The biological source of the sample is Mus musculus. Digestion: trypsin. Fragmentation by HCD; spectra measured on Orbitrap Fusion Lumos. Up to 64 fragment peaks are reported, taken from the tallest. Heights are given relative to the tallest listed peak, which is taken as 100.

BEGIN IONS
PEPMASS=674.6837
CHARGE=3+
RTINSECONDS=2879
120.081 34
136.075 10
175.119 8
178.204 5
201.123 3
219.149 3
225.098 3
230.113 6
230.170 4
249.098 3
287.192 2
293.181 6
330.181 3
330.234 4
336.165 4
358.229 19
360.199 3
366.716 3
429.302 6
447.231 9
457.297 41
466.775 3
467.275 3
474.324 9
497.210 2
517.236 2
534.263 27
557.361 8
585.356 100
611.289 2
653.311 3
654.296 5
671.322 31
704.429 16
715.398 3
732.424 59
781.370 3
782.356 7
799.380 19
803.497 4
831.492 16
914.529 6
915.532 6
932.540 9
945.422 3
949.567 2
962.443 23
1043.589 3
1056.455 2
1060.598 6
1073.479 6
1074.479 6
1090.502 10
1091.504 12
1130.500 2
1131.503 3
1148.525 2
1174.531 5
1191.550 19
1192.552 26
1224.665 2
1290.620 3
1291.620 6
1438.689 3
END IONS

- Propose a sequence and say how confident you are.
  [+229.1629]-GAVQFVTQYQHSSGQR (secure, 99%)

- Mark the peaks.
  175.119 -> y1 +R; 360.199 -> y3 +GQ; 447.231 -> y4 +S; 534.263 -> y5 +S; 671.322 -> y6 +H; 336.165 -> y6 2+; 799.380 -> y7 +Q; 962.443 -> y8 +Y; 1090.502 -> y9 +Q; 1191.550 -> y10 +T; 1290.620 -> y11 +V; 287.192 -> b1 +[+229.1629]-G; 358.229 -> b2 +A; 457.297 -> b3 +V; 585.356 -> b4 +Q; 732.424 -> b5 +F; 831.492 -> b6 +V; 932.540 -> b7 +T; 1060.598 -> b8 +Q; 517.236 -> y5-NH3; 653.311 -> y6-H2O; 654.296 -> y6-NH3; 781.370 -> y7-H2O; 782.356 -> y7-NH3; 945.422 -> y8-NH3; 1073.479 -> y9-NH3; 1174.531 -> y10-NH3; 715.398 -> b5-NH3; 914.529 -> b7-H2O; 330.234 -> a2; 429.302 -> a3; 557.361 -> a4; 704.429 -> a5; 803.497 -> a6; 201.123 -> internal VT; 225.098 -> internal HS; 230.113 -> internal TQ; 120.081 -> imm(F); 136.075 -> imm(Y); 230.170 -> cleaved tag; 915.532 -> b7-H2O M+1; 1074.479 -> y9-NH3 M+1; 1091.504 -> y9 M+1; 1192.552 -> y10 M+1

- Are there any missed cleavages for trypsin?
  No missed sites.

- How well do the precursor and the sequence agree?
  Theoretical m/z = 674.6833, thus error = +0.5 ppm.

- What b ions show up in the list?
  b1, b2, b3, b4, b5, b6, b7 and b8.